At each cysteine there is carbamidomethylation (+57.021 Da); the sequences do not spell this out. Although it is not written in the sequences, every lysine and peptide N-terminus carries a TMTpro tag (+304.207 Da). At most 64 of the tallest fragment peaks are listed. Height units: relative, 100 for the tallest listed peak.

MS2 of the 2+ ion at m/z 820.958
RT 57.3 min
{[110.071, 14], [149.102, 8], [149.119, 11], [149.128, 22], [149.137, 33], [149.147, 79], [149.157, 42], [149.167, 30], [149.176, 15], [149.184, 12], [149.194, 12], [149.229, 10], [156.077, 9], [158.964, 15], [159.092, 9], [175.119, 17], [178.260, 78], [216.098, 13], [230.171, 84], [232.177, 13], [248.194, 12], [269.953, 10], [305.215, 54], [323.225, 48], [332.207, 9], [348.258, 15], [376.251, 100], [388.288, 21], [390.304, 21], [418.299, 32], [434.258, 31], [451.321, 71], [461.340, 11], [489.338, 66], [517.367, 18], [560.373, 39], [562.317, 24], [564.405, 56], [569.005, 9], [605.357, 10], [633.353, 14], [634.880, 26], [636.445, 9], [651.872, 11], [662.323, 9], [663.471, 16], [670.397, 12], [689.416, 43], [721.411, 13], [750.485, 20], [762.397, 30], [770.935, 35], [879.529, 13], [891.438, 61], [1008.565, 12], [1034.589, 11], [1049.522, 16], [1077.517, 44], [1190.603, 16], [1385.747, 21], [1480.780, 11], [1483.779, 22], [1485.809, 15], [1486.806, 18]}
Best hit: EQAEEWLK [fairly high, 90%]
PTMs: only the fixed ones
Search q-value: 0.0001
Protein: Actin filament-associated protein 1-like 1 (Afap1l1, Q8BZI0)
Protein's organism: Mus musculus
Observed mass: 1639.901 Da
Ions assigned: 159.09 (imm. W) | 305.22 (whole tag) | 434.26 (b1) | 451.32 (y1) | 562.32 (b2) | 564.41 (y2) | 605.36 (a3) | 633.35 (b3) | 750.49 (y3) | 762.40 (b4) | 879.53 (y4) | 891.44 (b5) | 1008.57 (y5) | 1049.52 (a6) | 1077.52 (b6) | 1190.60 (b7)

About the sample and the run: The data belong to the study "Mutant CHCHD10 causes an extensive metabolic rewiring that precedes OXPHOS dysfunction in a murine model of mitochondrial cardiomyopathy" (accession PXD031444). The sample was taken from Mus musculus. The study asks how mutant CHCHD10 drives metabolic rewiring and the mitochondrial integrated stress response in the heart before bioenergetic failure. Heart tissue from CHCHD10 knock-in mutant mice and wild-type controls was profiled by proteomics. Sample details: material: heart. Enzymatic digestion was performed using trypsin. Recorded with HCD fragmentation (instrument: Orbitrap Fusion Lumos).